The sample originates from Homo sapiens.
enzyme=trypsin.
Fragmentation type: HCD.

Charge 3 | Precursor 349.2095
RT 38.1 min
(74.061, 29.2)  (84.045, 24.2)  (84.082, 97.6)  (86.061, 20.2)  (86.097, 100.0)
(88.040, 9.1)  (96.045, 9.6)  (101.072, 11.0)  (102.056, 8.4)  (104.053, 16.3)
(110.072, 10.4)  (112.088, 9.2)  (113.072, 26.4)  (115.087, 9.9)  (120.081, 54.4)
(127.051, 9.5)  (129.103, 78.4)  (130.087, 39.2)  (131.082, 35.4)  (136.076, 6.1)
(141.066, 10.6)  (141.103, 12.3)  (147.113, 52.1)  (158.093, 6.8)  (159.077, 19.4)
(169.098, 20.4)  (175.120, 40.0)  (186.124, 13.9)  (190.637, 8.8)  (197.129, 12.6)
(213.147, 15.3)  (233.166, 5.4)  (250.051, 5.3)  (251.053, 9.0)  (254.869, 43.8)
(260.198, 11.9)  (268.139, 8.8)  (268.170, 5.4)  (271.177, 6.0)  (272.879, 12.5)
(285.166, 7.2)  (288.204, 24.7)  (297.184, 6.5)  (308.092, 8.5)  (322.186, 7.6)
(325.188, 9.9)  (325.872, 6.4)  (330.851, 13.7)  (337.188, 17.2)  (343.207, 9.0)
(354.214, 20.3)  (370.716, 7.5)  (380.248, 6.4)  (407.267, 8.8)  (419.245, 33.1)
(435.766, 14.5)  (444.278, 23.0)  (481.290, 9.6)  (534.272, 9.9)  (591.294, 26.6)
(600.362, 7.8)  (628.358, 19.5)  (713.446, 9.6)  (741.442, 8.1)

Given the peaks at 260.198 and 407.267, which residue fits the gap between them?
Taking the difference yields 147.069, in agreement with phenylalanine (F), residue mass 147.068.

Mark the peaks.
y_1^2 (74.061), Q-NH3 immonium (84.045), K-NH3 immonium (84.082), L/I immonium (86.097), Q immonium (101.072), R-NH3 immonium (112.088), F immonium (120.081), y_1-H2O (129.103), y_1-NH3 (130.087), a_2 (131.082), b_2-H2O (141.066), y_1 (147.113), b_2 (159.077), y_2 (260.198), precursor-H2O^3 (343.207), y_6^2 (380.248), y_3 (407.267), y_7-NH3^2 (435.766), y_7^2 (444.278), internal QRPV (481.290)

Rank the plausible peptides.
GTQRPVFLK
Match probability: 99%
Other possibilities: none close

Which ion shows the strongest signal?
m/z 86.097 is assigned as L/I immonium, that is, the immonium ion of leucine or isoleucine.

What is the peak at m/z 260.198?
The signal at m/z 260.198 is annotated y_2: the last 2 residues (LK), charge 1+.

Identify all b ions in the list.
b2.

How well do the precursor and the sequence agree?
Error -1.3 ppm vs. calculated m/z 349.2099.